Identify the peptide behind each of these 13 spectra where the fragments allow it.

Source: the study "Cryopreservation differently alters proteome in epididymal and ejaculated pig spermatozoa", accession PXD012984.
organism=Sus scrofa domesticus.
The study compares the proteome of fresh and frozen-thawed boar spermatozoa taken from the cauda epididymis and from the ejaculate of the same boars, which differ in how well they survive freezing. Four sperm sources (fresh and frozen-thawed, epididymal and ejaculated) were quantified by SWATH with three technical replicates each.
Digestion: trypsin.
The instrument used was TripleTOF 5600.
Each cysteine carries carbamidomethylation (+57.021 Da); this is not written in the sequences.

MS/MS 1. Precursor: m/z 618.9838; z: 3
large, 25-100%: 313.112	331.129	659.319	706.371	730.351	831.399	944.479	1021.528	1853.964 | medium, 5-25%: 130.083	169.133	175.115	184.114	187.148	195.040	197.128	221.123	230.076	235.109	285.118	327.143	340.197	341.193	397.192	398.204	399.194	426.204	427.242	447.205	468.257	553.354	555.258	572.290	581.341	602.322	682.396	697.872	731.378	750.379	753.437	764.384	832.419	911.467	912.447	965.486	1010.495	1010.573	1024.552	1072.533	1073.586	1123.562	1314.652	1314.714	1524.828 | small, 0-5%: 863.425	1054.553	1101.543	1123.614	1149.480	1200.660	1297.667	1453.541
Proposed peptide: DNTIPNKQITASSFYR
Reliability: 99%
PTMs: none
Elemental formula: C81H127N23O27
Bond coverage: 11 of 15
Fragment ions:
- 230.076: b(2)
- 235.109: SF internal
- 313.112: b(3)-H2O
- 331.129: b(3)
- 426.204: b(4)-H2O
- 468.257: PNKQ internal
- 555.258: y(4)-NH3
- 572.290: y(4)
- 581.341: PNKQI internal
- 659.319: y(5)
- 682.396: PNKQIT internal
- 697.872: y(12)-NH3++
- 706.371: y(12)++
- 730.351: y(6)
- 750.379: b(14)-H2O++
- 831.399: y(7)
- 832.419: b(15)-NH3++
- 911.467: b(8)
- 944.479: y(8)
- 1024.552: b(9)
- 1054.553: y(9)-H2O
- 1072.533: y(9)
- 1200.660: y(10)
- 1297.667: y(11)-NH3
- 1314.714: y(11)
- 1524.828: y(13)

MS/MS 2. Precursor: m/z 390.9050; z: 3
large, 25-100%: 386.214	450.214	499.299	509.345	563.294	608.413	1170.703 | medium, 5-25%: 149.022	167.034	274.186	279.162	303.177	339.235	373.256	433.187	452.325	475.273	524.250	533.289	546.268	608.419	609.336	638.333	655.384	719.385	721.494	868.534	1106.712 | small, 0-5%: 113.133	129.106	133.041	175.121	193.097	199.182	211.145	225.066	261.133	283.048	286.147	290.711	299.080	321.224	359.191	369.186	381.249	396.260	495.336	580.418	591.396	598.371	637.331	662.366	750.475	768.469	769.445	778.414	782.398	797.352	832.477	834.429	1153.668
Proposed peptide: KPIIGVLM(ox)QR
Reliability: 99%
PTMs: oxidation on M8
Elemental formula: C52H95N15O13S
Bond coverage: 7 of 9
Fragment ions:
- 175.121: y(1)
- 211.145: PI internal
- 286.147: y(2)-NH3
- 303.177: y(2)
- 321.224: b(3)-H2O
- 339.235: b(3)
- 381.249: PIIG internal
- 386.214: y(3)-CH4SO
- 433.187: y(3)-NH3
- 450.214: y(3)
- 452.325: b(4)
- 499.299: y(4)-CH4SO
- 509.345: b(5)
- 546.268: y(4)-NH3
- 563.294: y(4)
- 580.418: a(6)
- 591.396: b(6)-NH3
- 598.371: y(5)-CH4SO
- 608.413: b(6)
- 655.384: y(6)-CH4SO
- 662.366: y(5)
- 719.385: y(6)
- 721.494: b(7)
- 768.469: y(7)-CH4SO
- 832.477: y(7)
- 868.534: b(8)
- 1170.703: p

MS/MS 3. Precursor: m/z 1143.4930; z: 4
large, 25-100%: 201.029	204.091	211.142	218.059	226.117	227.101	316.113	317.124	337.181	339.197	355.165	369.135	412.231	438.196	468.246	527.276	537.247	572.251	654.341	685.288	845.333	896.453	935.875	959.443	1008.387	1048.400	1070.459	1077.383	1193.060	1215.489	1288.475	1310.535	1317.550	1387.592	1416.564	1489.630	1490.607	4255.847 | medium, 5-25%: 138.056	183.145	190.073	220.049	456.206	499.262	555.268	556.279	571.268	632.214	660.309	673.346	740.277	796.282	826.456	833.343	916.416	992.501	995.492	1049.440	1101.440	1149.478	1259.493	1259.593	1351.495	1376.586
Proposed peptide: GCVPIQECGCYHNGVYYEPEQTVLIDNCQQQCVCHAGK
Reliability: 60%
Fragment ions:
- 218.059: b(2)
- 317.124: b(3)
- 412.231: y(4)
- 572.251: y(5)
- 1070.459: y(9)-NH3
- 1193.060: y(20)++
- 1489.630: y(12)

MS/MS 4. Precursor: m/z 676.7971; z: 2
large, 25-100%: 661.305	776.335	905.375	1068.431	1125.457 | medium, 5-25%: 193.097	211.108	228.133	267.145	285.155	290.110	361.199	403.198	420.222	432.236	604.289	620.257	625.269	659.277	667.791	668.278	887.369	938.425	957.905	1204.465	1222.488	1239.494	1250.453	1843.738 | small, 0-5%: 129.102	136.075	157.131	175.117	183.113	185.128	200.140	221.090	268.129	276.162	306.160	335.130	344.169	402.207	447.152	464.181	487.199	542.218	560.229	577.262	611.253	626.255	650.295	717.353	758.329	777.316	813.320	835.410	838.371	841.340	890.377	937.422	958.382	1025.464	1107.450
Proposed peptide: LNGYEDGGDAWR
Reliability: 99%
PTMs: none
Elemental formula: C58H81N17O21
Bond coverage: 10 of 11
Fragment ions:
- 136.075: imm. Y
- 175.117: y(1)
- 193.097: GY-CO internal
- 200.140: a(2)
- 211.108: b(2)-NH3
- 221.090: GY internal
- 228.133: b(2)
- 267.145: b(3)-H2O
- 268.129: b(3)-NH3
- 285.155: b(3)
- 344.169: y(2)-NH3
- 361.199: y(2)
- 432.236: y(3)
- 464.181: NGYE internal
- 560.229: b(5)-NH3
- 577.262: b(5)
- 604.289: y(5)
- 611.253: y(11)-H2O++
- 620.257: y(11)++
- 661.305: y(6)
- 667.791: p-H2O++
- 668.278: p-NH3++
- 758.329: y(7)-H2O
- 776.335: y(7)
- 887.369: y(8)-H2O
- 905.375: y(8)
- 1068.431: y(9)
- 1107.450: y(10)-H2O
- 1125.457: y(10)
- 1222.488: y(11)-NH3
- 1239.494: y(11)

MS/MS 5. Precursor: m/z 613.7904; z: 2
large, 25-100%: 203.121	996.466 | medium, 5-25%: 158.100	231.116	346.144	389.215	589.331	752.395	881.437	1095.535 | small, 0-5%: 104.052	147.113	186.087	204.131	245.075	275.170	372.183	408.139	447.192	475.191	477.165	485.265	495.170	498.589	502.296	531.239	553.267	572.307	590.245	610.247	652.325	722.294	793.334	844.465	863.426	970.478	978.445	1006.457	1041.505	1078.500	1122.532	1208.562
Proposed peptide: MVDEYSLNAGK
Reliability: 99%
PTMs: none
Elemental formula: C52H83N13O19S
Bond coverage: 10 of 10
Fragment ions:
- 104.052: imm. M
- 147.113: y(1)
- 186.087: NA internal
- 203.121: a(2)
- 204.131: y(2)
- 231.116: b(2)
- 245.075: DE internal
- 275.170: y(3)
- 346.144: b(3)
- 372.183: y(4)-NH3
- 389.215: y(4)
- 408.139: DEY internal
- 447.192: a(4)
- 475.191: b(4)
- 495.170: DEYS internal
- 502.296: y(5)
- 572.307: y(6)-NH3
- 589.331: y(6)
- 752.395: y(7)
- 863.426: y(8)-H2O
- 881.437: y(8)
- 978.445: y(9)-H2O
- 996.466: y(9)
- 1078.500: y(10)-NH3
- 1095.535: y(10)

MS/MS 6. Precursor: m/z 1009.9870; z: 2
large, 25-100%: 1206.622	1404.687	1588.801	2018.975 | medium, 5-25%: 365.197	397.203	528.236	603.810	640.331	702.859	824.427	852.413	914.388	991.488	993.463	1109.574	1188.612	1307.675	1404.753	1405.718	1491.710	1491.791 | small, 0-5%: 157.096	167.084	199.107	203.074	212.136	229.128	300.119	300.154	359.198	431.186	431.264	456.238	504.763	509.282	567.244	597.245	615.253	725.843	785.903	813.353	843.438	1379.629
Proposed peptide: SDLDPSPTPTPSPSPSPSPR
Reliability: 99%
PTMs: none
Elemental formula: C86H135N23O33
Bond coverage: 11 of 19
Fragment ions:
- 199.107: PT internal
- 300.119: DPS internal
- 300.154: TPT internal
- 359.198: y(3)
- 504.763: y(10)++
- 528.236: b(5)
- 597.245: b(6)-H2O
- 603.810: y(12)++
- 615.253: b(6)
- 640.331: y(6)
- 702.859: y(14)++
- 785.903: y(16)-H2O++
- 813.353: b(8)
- 824.427: y(8)
- 852.413: y(17)++
- 991.488: y(10)-NH3
- 993.463: b(10)-H2O
- 1109.574: y(11)
- 1188.612: y(12)-H2O
- 1206.622: y(12)
- 1307.675: y(13)
- 1379.629: b(14)
- 1404.687: y(14)
- 1588.801: y(16)
- 2018.975: p

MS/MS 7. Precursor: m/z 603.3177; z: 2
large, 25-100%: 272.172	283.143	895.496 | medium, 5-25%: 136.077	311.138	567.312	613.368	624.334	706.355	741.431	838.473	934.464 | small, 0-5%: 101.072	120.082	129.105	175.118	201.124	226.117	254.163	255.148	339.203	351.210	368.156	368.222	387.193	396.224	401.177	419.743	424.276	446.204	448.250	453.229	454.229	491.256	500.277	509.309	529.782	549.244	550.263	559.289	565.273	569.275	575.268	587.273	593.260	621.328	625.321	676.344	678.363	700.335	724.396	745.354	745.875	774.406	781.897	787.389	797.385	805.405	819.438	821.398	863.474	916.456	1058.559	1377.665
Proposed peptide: FYGPQLIDPR
Reliability: 99%
PTMs: none
Elemental formula: C57H84N14O15
Bond coverage: 9 of 9
Fragment ions:
- 120.082: imm. F
- 136.077: imm. Y
- 175.118: y(1)
- 226.117: PQ internal
- 255.148: y(2)-NH3
- 272.172: y(2)
- 283.143: a(2)
- 311.138: b(2)
- 339.203: PQL internal
- 368.156: b(3)
- 387.193: y(3)
- 396.224: GPQL internal
- 419.743: y(7)++
- 446.204: YGPQ internal
- 448.250: y(8)++
- 500.277: y(4)
- 529.782: y(9)++
- 565.273: a(5)
- 567.312: PQLID internal
- 575.268: b(5)-H2O
- 593.260: b(5)
- 613.368: y(5)
- 678.363: a(6)
- 706.355: b(6)
- 724.396: y(6)-NH3
- 741.431: y(6)
- 819.438: b(7)
- 838.473: y(7)
- 895.496: y(8)
- 916.456: b(8)-H2O
- 934.464: b(8)
- 1058.559: y(9)

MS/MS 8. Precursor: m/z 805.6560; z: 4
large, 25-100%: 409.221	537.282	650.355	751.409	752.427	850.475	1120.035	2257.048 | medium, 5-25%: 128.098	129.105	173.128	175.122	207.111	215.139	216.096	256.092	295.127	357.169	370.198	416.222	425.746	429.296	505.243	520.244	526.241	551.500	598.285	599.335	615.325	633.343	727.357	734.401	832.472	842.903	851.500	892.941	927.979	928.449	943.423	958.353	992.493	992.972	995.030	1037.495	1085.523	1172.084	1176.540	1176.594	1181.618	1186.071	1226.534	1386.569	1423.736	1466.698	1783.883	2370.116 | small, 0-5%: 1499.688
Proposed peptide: LKNELNEDEMLHFAVAEADSIVTLQSFR
Reliability: 90%
PTMs: none
Elemental formula: C141H223N37O47S
Bond coverage: 12 of 27
Fragment ions:
- 175.122: y(1)
- 215.139: TL internal
- 216.096: QS internal
- 409.221: y(3)
- 425.746: y(7)++
- 520.244: y(4)-NH3
- 537.282: y(4)
- 633.343: y(5)-NH3
- 650.355: y(5)
- 751.409: y(6)
- 832.472: y(7)-H2O
- 842.903: b(14)++
- 850.475: y(7)
- 992.493: b(17)++
- 1085.523: b(9)
- 1120.035: b(20)-H2O++
- 1176.540: b(21)-H2O++
- 1466.698: b(12)
- 1783.883: b(15)
- 2257.048: b(20)
- 2370.116: b(21)

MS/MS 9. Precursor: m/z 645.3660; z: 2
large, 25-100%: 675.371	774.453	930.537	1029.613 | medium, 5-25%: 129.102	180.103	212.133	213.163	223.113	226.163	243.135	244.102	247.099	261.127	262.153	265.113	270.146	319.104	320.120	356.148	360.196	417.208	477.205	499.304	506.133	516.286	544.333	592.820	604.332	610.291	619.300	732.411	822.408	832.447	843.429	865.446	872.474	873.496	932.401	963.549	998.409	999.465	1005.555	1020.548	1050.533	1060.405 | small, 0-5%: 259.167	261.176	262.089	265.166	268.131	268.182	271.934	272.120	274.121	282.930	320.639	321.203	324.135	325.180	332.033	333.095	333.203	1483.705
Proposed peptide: IM(ox)VGVVASAITGR
Reliability: 90%
PTMs: oxidation on M2
Elemental formula: C55H100N16O17S
Bond coverage: 5 of 12
Fragment ions:
- 261.127: b(2)
- 360.196: b(3)
- 499.304: y(5)-H2O
- 516.286: b(5)
- 604.332: y(6)
- 675.371: y(7)
- 774.453: y(8)
- 930.537: y(10)
- 1029.613: y(11)

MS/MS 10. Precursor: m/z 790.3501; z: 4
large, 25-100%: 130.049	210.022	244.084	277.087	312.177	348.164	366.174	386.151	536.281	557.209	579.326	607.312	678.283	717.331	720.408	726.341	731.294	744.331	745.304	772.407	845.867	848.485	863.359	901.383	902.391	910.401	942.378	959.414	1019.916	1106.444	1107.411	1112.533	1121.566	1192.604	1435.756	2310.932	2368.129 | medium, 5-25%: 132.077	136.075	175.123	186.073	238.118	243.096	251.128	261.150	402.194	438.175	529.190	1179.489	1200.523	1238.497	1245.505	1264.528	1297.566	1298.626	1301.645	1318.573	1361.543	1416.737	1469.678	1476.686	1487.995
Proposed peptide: DLHLGALQSGEAM(ox)EGSQGPGTM(ox)GGTESTDHR
Reliability: 90%
PTMs: oxidation on M13 and oxidation on M22
Elemental formula: C125H200N40O52S2
Bond coverage: 14 of 30
Fragment ions:
- 277.087: M(ox)E internal
- 312.177: y(2)
- 348.164: b(3)-H2O
- 366.174: b(3)
- 536.281: b(5)
- 579.326: a(6)
- 607.312: b(6)
- 720.408: b(7)
- 726.341: b(14)-NH3++
- 744.331: y(6)
- 845.867: y(17)++
- 901.383: y(18)-H2O++
- 902.391: y(8)
- 942.378: y(9)-NH3
- 959.414: y(9)
- 1106.444: y(10)
- 1121.566: b(11)
- 1192.604: b(12)
- 1200.523: y(12)-CH4SO
- 1264.528: y(12)
- 2310.932: y(23)

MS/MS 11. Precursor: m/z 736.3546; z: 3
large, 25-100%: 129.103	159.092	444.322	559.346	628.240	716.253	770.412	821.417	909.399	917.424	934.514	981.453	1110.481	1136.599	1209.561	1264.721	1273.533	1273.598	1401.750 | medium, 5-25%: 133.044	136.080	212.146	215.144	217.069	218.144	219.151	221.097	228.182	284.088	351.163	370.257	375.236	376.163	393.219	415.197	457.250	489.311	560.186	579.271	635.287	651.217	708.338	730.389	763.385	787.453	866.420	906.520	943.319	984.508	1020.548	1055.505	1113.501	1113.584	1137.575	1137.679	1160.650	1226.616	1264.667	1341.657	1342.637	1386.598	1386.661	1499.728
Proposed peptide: TKYWELIYEDCM(ox)DLIAK
Reliability: 99%
PTMs: oxidation on M12
Elemental formula: C100H151N21O31S2
Bond coverage: 9 of 16
Fragment ions:
- 129.103: y(1)-H2O
- 133.044: imm. C(cam)
- 159.092: imm. W
- 393.219: b(3)
- 444.322: y(4)
- 559.346: y(5)
- 708.338: b(5)
- 821.417: b(6)
- 866.420: y(7)
- 906.520: a(7)
- 934.514: b(7)
- 981.453: y(8)
- 1110.481: y(9)
- 1209.561: b(9)-NH3
- 1226.616: b(9)
- 1273.533: y(10)
- 1341.657: b(10)
- 1386.661: y(11)
- 1499.728: y(12)

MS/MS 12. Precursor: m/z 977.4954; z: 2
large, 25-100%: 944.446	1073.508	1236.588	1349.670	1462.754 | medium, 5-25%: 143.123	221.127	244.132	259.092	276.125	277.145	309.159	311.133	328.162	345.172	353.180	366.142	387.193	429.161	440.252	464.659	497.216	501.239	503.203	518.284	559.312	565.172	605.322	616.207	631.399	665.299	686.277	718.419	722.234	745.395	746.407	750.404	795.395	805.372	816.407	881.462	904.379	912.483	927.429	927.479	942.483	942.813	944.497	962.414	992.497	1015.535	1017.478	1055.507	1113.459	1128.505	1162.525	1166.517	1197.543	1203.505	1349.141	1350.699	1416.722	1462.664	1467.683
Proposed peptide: DKTFLLYEQAQEEIAR
Reliability: 99%
PTMs: none
Elemental formula: C87H136N22O29
Bond coverage: 9 of 15
Protein's organism: Sus scrofa
Fragment ions:
- 244.132: b(2)
- 328.162: QAQ internal
- 345.172: b(3)
- 605.322: b(5)
- 718.419: b(6)
- 745.395: y(6)
- 816.407: y(7)
- 881.462: b(7)
- 944.497: y(8)
- 992.497: b(8)-H2O
- 1055.507: y(9)-H2O
- 1073.508: y(9)
- 1236.588: y(10)
- 1349.670: y(11)
- 1462.754: y(12)

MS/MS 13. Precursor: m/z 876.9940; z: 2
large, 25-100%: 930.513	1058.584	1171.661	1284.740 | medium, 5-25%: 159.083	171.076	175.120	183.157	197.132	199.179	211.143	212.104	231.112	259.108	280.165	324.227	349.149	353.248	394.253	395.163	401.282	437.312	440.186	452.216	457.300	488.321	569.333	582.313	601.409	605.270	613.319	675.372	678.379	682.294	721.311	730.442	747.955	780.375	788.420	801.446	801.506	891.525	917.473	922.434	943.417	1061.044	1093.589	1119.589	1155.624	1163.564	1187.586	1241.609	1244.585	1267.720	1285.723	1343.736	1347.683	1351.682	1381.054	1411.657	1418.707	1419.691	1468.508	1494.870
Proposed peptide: GNSPLLLQEAELSILR
Reliability: 99%
PTMs: none
Elemental formula: C77H133N21O25
Bond coverage: 10 of 15
Fragment ions:
- 175.120: y(1)
- 211.143: PL internal
- 231.112: a(3)
- 259.108: b(3)
- 324.227: PLL internal
- 401.282: y(3)
- 437.312: PLLL internal
- 452.216: b(5)-NH3
- 488.321: y(4)
- 601.409: y(5)
- 678.379: b(7)-NH3
- 730.442: y(6)
- 747.955: y(13)++
- 930.513: y(8)
- 1058.584: y(9)
- 1171.661: y(10)
- 1267.720: y(11)-NH3
- 1284.740: y(11)
- 1494.870: y(13)